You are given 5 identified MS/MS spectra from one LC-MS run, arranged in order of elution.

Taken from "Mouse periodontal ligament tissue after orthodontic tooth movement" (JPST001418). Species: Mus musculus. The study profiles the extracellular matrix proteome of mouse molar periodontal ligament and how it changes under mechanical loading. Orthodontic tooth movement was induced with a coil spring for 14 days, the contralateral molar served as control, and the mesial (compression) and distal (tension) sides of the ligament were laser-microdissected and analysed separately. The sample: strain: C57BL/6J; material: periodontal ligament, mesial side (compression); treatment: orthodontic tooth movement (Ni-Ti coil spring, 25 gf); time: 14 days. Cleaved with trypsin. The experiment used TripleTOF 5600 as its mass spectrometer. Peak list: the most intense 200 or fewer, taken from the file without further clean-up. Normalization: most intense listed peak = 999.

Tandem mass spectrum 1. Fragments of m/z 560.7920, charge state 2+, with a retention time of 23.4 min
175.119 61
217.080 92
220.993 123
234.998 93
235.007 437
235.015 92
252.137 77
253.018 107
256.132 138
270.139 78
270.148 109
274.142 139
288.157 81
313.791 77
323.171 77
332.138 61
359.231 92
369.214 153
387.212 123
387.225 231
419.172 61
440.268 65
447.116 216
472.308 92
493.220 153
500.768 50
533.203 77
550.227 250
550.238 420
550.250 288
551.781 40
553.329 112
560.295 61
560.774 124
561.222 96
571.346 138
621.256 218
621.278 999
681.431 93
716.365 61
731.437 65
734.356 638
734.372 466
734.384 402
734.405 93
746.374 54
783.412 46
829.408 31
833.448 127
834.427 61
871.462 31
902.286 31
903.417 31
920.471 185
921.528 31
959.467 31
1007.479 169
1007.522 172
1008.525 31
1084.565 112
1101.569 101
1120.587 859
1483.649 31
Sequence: ISSVLAGGSC[+71.0371]R
How sure: highly likely
Other contenders: none found
Measured neutral mass: 1119.569 Da
Labelled peaks: 621.278 -> y6 | 1120.587 -> precursor | 734.356 -> y7 | 550.238 -> y5 | 387.225 -> b4 | 920.471 -> y9 | 369.214 -> b4-H2O | 493.220 -> y4 | 274.142 -> internal SSV | 571.346 -> b6 | 553.329 -> b6-H2O | 270.148 -> b3-H2O | 359.231 -> a4 | 288.157 -> b3 | 175.119 -> y1 | 332.138 -> y2-NH3 | 419.172 -> y3-NH3 | 551.781 -> precursor-H2O 2+

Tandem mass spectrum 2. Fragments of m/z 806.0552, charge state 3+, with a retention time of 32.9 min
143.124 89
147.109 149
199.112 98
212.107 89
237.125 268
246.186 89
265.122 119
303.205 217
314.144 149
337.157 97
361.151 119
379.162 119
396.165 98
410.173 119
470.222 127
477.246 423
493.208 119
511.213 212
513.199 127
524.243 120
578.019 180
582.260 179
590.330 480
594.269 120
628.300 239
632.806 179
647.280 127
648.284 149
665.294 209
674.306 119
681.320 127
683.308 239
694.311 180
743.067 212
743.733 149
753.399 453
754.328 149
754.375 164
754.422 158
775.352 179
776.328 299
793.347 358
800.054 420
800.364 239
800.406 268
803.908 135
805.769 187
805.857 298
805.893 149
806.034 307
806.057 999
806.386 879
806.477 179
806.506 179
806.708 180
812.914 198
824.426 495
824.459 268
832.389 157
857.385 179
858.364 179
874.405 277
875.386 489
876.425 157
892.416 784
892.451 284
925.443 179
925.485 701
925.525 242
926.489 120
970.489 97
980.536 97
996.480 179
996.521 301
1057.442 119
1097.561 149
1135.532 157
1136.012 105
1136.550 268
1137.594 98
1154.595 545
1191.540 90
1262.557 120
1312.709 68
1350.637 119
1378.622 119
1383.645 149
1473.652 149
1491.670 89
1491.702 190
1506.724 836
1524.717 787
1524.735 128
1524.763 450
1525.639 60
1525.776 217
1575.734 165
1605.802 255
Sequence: TYNTNAQVPDSAGTATAYLC[+71.0371]GVK
How sure: highly likely
Other contenders: none found
Measured neutral mass: 2415.144 Da
Labelled peaks: 806.057 -> precursor 3+ | 806.386 -> precursor 3+ M+1 | 1506.724 -> y15-H2O | 892.416 -> b8 | 925.485 -> y8 | 1154.595 -> y11 | 824.426 -> y7 | 875.386 -> b8-NH3 | 590.330 -> y5 | 753.399 -> y6 | 477.246 -> y4 | 800.054 -> precursor-H2O 3+ | 793.347 -> b7 | 996.521 -> y9 | 776.328 -> b7-NH3 | 874.405 -> b8-H2O | 237.125 -> a2 | 1605.802 -> y16-H2O | 800.364 -> precursor-NH3 3+ | 303.205 -> y3 | 665.294 -> b6 | 775.352 -> b7-H2O | 876.425 -> y17 2+ | 314.144 -> internal NAQ | 1097.561 -> y10 | 1473.652 -> b15-H2O | 803.908 -> y16-NH3 2+ | 1524.735 -> y15 | 647.280 -> b6-H2O | 926.489 -> y8 M+1 | 1262.557 -> b12 | 265.122 -> b2 | 361.151 -> b3-H2O | 379.162 -> b3 | 493.208 -> internal YNTN | 1191.540 -> b11 | 246.186 -> y2 | 1491.670 -> b15

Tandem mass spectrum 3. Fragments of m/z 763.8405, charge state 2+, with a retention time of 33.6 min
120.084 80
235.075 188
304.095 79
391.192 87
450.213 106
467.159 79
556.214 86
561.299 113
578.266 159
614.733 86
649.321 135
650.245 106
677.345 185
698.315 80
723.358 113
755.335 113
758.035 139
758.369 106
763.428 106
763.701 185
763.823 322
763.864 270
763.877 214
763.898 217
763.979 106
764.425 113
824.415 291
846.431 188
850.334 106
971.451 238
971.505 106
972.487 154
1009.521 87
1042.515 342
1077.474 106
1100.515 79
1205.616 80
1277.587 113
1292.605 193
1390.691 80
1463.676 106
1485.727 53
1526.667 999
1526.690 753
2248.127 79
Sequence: M[+15.9949]SSYAFFVQTC[+71.0371]R
How sure: highly likely
Other contenders: none found
Measured neutral mass: 1525.666 Da
Labelled peaks: 1042.515 -> y8 | 824.415 -> y6 | 1292.605 -> y10 | 235.075 -> b2 | 677.345 -> y5 | 578.266 -> y4 | 755.335 -> precursor-NH3 2+ | 450.213 -> y3 | 850.334 -> b7 | 1077.474 -> b9 | 556.214 -> b5 | 120.084 -> imm(F) | 304.095 -> b3-H2O | 467.159 -> b4-H2O

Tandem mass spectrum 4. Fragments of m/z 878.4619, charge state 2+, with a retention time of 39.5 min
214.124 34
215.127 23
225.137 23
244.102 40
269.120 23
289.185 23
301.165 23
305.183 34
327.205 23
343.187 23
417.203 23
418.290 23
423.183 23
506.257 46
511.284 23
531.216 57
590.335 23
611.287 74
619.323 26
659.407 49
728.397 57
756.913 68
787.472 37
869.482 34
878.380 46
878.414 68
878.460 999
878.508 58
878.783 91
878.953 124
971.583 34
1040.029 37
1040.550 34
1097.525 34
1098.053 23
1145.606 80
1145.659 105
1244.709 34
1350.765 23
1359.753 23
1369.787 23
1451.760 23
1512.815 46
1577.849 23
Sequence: DQGPNVC[+71.0371]ALQQILGTK
How sure: highly likely
Other contenders: none found
Measured neutral mass: 1754.909 Da
Labelled peaks: 878.460 -> precursor 2+ | 878.953 -> precursor 2+ M+1 | 1145.659 -> y10 | 611.287 -> b6 | 756.913 -> y14 2+ | 728.397 -> y13 2+ | 659.407 -> y6 | 1512.815 -> y14 | 787.472 -> y7 | 1244.709 -> y11 | 305.183 -> y3 | 971.583 -> y9 | 1097.525 -> b10 | 1451.760 -> b13

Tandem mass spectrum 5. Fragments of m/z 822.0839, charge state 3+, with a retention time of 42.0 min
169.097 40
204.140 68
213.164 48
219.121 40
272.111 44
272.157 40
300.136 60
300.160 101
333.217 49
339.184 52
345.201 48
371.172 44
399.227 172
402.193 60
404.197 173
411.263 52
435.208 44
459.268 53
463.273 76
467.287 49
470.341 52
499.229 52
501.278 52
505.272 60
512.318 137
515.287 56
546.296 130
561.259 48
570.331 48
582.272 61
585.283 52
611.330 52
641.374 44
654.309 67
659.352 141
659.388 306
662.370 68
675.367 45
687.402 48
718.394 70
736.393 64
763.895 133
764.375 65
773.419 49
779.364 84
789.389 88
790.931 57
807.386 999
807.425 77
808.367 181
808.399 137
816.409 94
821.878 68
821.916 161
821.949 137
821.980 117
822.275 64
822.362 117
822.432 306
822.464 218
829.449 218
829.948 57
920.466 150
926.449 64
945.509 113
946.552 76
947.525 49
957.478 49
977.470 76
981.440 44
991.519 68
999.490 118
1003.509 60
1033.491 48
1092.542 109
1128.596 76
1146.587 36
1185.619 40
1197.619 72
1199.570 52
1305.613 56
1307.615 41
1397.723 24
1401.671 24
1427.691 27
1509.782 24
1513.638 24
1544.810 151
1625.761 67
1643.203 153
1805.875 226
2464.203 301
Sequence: VLDALFPC[+71.0371]VQGGTTAIPGAFGC[+71.0371]GK
How sure: highly likely
Other contenders: none found
Measured neutral mass: 2463.230 Da
Labelled peaks: 807.386 -> y8 | 659.388 -> b6 | 1805.875 -> y18 | 404.197 -> y8 2+ | 399.227 -> b4 | 1544.810 -> b15 | 920.466 -> y9 | 512.318 -> b5 | 1092.542 -> y11 | 816.409 -> precursor-NH3 3+ | 1197.619 -> b11-NH3 | 991.519 -> y10 | 582.272 -> y5 | 213.164 -> b2 | 435.208 -> y4 | 641.374 -> b6-H2O